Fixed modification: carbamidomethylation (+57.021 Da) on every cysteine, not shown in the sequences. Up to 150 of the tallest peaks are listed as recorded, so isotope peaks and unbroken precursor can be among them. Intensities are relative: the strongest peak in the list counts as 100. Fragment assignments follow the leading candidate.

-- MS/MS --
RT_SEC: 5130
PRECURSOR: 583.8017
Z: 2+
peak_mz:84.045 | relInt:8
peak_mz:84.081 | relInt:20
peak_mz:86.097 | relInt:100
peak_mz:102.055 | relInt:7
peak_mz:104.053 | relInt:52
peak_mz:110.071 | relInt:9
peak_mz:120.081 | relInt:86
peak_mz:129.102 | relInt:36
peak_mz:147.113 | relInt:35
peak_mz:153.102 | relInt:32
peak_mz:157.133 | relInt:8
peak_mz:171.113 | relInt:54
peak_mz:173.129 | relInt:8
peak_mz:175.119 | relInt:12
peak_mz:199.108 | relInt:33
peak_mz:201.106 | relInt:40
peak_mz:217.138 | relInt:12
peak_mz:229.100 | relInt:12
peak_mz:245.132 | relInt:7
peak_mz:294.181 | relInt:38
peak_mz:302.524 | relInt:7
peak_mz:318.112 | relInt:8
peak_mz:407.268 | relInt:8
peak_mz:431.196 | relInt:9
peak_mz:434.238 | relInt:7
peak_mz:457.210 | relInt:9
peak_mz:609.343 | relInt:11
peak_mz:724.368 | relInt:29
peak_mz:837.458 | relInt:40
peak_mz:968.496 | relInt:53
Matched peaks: {"147.113": "y1", "294.181": "y2", "407.268": "y3", "609.343": "y5", "724.368": "y6", "837.458": "y7", "968.496": "y8", "199.108": "b2", "129.102": "y1-H2O", "171.113": "a2", "201.106": "internal-PM-CO", "217.138": "internal-ML-CO", "229.100": "internal-PM", "245.132": "internal-ML", "318.112": "internal-DMA", "431.196": "internal-LDMA", "457.210": "internal-PMLD", "84.081": "Imm-K-NH3", "86.097": "Imm-L/I", "104.053": "Imm-M", "120.081": "Imm-F"}
Sequences that fit:
1) TPMLDMALFK 99%
PTMs: none
Calculated mass: 1165.5875 Da
Error: +1.1 ppm
Matched intensity: 88%
Cleavages seen: 7 of 9
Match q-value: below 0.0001
Observed mass: 1165.589 Da

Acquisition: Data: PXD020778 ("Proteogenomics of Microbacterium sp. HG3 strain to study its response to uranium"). The sample is from Microbacterium sp. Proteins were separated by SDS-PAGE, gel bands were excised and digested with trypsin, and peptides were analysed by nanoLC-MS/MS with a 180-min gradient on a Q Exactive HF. Sample details: strain: HG3. Protease for the digest: trypsin. Acquired on Q Exactive HF.